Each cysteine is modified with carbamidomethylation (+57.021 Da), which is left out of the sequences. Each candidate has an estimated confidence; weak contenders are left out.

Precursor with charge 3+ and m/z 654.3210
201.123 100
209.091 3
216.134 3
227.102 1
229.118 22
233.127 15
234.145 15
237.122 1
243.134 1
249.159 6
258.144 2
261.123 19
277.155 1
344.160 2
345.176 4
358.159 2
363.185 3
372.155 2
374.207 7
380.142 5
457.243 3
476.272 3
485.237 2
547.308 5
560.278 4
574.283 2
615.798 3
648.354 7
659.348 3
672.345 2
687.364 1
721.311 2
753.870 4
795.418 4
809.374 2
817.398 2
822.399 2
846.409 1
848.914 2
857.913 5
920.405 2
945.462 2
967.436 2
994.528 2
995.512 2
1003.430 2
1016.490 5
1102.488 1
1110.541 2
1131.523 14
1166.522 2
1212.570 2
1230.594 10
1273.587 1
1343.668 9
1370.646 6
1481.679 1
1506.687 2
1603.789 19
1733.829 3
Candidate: DIEPYIVDAQFTALESK with a sodium ion in place of a proton (+21.982 Da) (unlocalised)
Est. probability: 90%
Source protein: Phycobiliprotein ApcE (apcE, O68973); Residues: 742-758; Measured neutral mass: 1959.941 Da
Ion assignments:
ion	m/z
a2	201.123
int EP-H2O	209.091
y2-H2O	216.134
int EP	227.102
b2	229.118
int PY-CO	233.127
y2	234.145
int IE	243.134
int YI-CO	249.159
int PY	261.123
int YI	277.155
y3-H2O	345.176
b3	358.159
y3	363.185
int PYI	374.207
y4	476.272
y5	547.308
y11++	615.798
y6	648.354
y12++	672.345
y13++	753.870
y7	795.418
y15-H2O++	857.913
b8	967.436
y9	994.528
y10	1131.523
b10	1166.522
y11-H2O	1212.570
y11	1230.594
y12	1343.668
y14	1603.789

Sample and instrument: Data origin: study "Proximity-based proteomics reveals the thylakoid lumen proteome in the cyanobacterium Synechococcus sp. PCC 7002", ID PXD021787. Species in the dataset: Synechococcus sp. and Picosynechococcus sp. PCC 7002. Recorded for this sample: strain: PCC 7002; material: cells; medium: A+ medium, 37 °C, continuous light; treatment: biotin-phenol 2.5 mM 30 min then H2O2 10 mM 1 min (APEX2 labelling); extract: streptavidin enrichment of biotinylated proteins, on-bead trypsin digest. Digestion: trypsin. The experiment used Q Exactive HF-X as its mass spectrometer. Peaks come from MaxQuant's processed lists, in which most multiply charged fragments are given as 1+.